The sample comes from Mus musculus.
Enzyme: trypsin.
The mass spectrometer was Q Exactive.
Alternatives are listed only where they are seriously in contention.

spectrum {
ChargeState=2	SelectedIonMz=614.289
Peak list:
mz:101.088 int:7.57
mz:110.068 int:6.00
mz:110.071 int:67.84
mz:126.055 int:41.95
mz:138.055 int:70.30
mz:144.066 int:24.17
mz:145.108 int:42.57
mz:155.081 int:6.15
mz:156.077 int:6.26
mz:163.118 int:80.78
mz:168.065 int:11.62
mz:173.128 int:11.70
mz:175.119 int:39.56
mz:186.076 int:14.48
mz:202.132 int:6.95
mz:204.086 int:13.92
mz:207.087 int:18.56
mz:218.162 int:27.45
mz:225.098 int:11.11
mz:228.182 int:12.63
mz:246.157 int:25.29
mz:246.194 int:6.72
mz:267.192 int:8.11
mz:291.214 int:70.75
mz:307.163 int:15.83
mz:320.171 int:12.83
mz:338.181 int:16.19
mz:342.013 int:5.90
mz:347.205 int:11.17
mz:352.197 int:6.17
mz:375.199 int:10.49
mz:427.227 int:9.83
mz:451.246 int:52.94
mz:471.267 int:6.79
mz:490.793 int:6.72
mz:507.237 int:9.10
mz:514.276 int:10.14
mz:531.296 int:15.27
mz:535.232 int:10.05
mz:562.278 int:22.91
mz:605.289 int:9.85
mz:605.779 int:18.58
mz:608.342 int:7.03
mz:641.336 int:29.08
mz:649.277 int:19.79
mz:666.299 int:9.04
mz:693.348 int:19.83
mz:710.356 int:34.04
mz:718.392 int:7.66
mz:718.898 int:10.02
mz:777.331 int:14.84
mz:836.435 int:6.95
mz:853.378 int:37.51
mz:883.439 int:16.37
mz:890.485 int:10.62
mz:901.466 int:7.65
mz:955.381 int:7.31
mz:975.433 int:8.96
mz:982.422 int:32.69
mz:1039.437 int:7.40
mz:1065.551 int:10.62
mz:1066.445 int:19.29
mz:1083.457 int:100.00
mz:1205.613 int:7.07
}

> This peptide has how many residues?
The peptide is 7 residues long.

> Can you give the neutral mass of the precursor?
Using (m/z − 1.00728) × 2, the mass is 1226.563 Da.

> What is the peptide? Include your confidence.
(itraq4)-TEC(cam)NQC(cam)K(itraq4), very high

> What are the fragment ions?
291.214 y1, 451.246 y2, 693.348 y4, 853.378 y5, 982.422 y6, 246.157 b1, 375.199 b2, 535.232 b3, 649.277 b4, 777.331 b5, 562.278 y3-NH3, 218.162 a1, 347.205 a2, 507.237 a3, 605.289 precursor-H2O++, 605.779 precursor-NH3++, 145.108 whole tag

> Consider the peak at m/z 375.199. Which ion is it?
The ion at m/z 375.199 is b2, corresponding to the first 2 residues (TE), charge 1+.

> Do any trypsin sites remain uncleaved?
There are none.

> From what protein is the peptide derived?
RNA-binding protein EWS (Ewsr1, Q61545), residues 537 to 543.